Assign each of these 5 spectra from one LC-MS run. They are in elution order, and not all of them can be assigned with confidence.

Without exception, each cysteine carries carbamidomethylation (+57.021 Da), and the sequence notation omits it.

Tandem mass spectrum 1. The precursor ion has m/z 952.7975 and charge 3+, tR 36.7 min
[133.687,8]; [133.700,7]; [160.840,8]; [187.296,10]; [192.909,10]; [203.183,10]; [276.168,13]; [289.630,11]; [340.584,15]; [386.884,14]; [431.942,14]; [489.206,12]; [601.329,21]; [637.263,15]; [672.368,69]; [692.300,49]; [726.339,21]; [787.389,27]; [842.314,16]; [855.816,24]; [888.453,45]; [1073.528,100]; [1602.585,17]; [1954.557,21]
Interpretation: ETEQDRPSQNNTIGLVGQTDAPEVTR as its M+1 isotope (weak)
Peak annotations: y2 at 276.168 | y5 at 601.329 | y6 at 672.368 | y7 at 787.389 | y8 at 888.453 | y10 at 1073.528 | b12-NH3++ at 692.300

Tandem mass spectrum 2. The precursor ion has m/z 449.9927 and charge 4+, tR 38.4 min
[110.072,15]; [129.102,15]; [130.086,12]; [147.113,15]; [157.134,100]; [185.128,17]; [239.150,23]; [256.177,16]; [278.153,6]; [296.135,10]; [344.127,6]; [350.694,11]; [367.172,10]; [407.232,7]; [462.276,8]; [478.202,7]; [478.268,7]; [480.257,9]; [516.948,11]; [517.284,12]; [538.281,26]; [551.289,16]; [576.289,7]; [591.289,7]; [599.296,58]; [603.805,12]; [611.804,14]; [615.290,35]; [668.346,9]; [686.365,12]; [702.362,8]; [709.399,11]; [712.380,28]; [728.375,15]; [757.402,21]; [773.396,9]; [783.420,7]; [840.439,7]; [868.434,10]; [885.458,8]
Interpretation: AIVRPM[Oxidation]DIQASHALMK (strong)
Precursor mass error: -1.1 ppm
Explained intensity: 49%
Backbone bonds with an ion: 7 of 15
From protein: Gastrin-releasing peptide receptor (GRPR, P30550)
Order not shown by the fragments: A1-I2, V3-I8, S11-H12, A13-L14
Peak annotations: y1 at 147.113 | y2 at 278.153 | y4 at 462.276 | y6 at 686.365 | y7 at 757.402 | y8 at 885.458 | y14+++ at 538.281 | b2 at 185.128 | b12++ at 668.346 | y1-H2O at 129.102 | y1-NH3 at 130.086 | y8-NH3 at 868.434 | a2 at 157.134 | internal VR at 256.177 | internal ASH at 296.135 | internal ASHA at 367.172 | immonium H at 110.072

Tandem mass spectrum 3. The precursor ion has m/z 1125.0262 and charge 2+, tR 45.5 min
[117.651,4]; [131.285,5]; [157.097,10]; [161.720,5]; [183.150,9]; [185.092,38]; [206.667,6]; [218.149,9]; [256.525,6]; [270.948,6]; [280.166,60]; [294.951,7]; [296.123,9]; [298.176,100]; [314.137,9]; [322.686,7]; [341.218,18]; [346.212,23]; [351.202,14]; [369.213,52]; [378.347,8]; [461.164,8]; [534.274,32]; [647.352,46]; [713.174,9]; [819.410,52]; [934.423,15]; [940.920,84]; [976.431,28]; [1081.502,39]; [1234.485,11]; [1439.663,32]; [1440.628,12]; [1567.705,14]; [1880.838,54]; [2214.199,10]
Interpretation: SPLAPSEGAGSDVFDGDLGMGAAK (very strong)
Precursor mass error: +2.7 ppm
Explained intensity: 85%
Backbone bonds with an ion: 12 of 23
From protein: Receptor tyrosine-protein kinase erbB-2 (ERBB2, P04626)
Order not shown by the fragments: S1-P2, P5-E7, G8-A9, G10-V13, G16-D17, G19-M20, G21-A22, A23-K24
Peak annotations: y2 at 218.149 | y4 at 346.212 | y6 at 534.274 | y7 at 647.352 | y9 at 819.410 | y10 at 934.423 | y11 at 1081.502 | y15 at 1439.663 | y17 at 1567.705 | y20 at 1880.838 | y20++ at 940.920 | y21++ at 976.431 | b2 at 185.092 | b3 at 298.176 | b4 at 369.213 | b3-H2O at 280.166 | b4-H2O at 351.202 | a2 at 157.097 | a4 at 341.218

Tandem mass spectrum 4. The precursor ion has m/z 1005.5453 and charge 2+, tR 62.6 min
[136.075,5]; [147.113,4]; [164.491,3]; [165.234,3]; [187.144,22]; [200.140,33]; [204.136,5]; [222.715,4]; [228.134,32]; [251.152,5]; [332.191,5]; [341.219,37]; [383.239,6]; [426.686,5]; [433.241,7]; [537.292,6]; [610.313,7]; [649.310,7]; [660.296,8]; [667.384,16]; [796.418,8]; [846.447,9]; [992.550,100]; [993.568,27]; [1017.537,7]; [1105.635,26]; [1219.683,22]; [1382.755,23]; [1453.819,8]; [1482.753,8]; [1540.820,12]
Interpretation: NLIQSAYNLPVEGNIHVK as its M+1 isotope (strong)
Explained intensity: 71%
Backbone bonds with an ion: 10 of 17
From protein: Gastrin-releasing peptide receptor (GRPR, P30550)
Order not shown by the fragments: N1-L2, S5-A6, P10-E12, G13-I15, H16-V17
Peak annotations: y1 at 147.113 | y3 at 383.239 | y6 at 667.384 | y9 at 992.550 | y10 at 1105.635 | y11 at 1219.683 | y12 at 1382.755 | y14 at 1540.820 | b2 at 228.134 | b3 at 341.219 | b9 at 1017.537 | b6-NH3 at 610.313 | a2 at 200.140 | internal IH at 251.152 | immonium Y at 136.075

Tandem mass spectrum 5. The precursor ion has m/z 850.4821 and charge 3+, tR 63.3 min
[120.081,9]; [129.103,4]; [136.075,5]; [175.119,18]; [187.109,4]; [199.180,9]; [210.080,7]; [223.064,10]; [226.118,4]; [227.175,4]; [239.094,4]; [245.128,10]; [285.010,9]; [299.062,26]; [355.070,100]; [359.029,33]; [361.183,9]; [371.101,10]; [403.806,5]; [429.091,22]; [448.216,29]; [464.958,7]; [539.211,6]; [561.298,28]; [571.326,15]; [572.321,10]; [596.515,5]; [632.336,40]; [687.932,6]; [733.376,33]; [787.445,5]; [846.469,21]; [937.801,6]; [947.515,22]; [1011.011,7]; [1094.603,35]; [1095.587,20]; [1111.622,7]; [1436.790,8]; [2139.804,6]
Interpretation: LIPFIQ[Deamidated]LTSVGVSVFTLTALSADR (weak); else LIPFIQLTSVGVSVFTLTALSADR as its M+1 isotope (weak)
Deamidation and a 13C precursor both add about 1 Da.
From protein: Gastrin-releasing peptide receptor (GRPR, P30550)
Peak annotations (best match): y1 at 175.119 | y3 at 361.183 | y4 at 448.216 | y5 at 561.298 | y6 at 632.336 | y8 at 846.469 | y9 at 947.515 | b2 at 227.175 | a2 at 199.180 | internal SV at 187.109 | internal PF at 245.128 | immonium F at 120.081

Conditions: Sample from Homo sapiens. The digesting enzyme was trypsin. Peptide fragmentation: HCD.